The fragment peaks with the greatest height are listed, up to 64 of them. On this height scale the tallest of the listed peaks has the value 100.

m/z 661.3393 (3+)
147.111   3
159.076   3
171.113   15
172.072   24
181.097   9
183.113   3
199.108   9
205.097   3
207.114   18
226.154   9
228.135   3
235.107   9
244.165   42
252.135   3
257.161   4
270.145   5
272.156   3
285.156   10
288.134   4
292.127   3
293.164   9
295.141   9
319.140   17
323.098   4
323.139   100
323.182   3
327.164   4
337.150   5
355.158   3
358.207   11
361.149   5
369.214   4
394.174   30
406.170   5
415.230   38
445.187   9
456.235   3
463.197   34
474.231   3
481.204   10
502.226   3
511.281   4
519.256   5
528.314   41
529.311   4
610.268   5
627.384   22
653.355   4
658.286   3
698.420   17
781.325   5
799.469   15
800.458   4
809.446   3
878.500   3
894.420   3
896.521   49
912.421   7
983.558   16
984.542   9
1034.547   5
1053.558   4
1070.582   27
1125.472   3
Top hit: (fo)-FFASFGNLSSPTAVLGNPK, probability 85%
Elemental formula: C92H136N22O27; Calculated monoisotopic mass: 1980.9945 Da; Precursor mass error: +0.8 ppm; Intensity explained: 86%; Order not shown by the fragments: F1-F2, F5-L8
Labelled peaks: 147.111 y1+, 159.076 internal AS, 171.113 internal AV, 172.072 internal GN, 181.097 internal PT-H2O, 199.108 internal PT, 205.097 internal FG, 207.114 internal SF-CO, 226.154 y2-H2O+, 228.135 internal NL, 235.107 internal SF, 244.165 y2+, 252.135 internal PTA-H2O, 270.145 internal PTA, 285.156 internal GNL, 292.127 internal SFG, 295.141 a2+, 319.140 internal FGN, 323.139 b2+, 358.207 y3+, 369.214 internal PTAV, 394.174 b3+, 406.170 internal SFGN, 415.230 y4+, 463.197 b4-H2O+, 481.204 b4+, 511.281 y5-NH3+, 528.314 y5+, 610.268 b5-H2O+, 627.384 y6+, 698.420 y7+, 781.325 b7-H2O+, 799.469 y8+, 878.500 y9-H2O+, 894.420 b8-H2O+, 896.521 y9+, 912.421 b8+, 983.558 y10+, 1053.558 y11-NH3+, 1070.582 y11+

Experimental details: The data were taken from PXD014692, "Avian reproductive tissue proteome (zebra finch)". Biological source: Taeniopygia guttata. Experimental condition: run type: fraction series; extract: RIPA buffer protein extract, SDS-PAGE in-gel tryptic digest. Proteolysis: trypsin. Data were collected with HCD fragmentation on Q Exactive.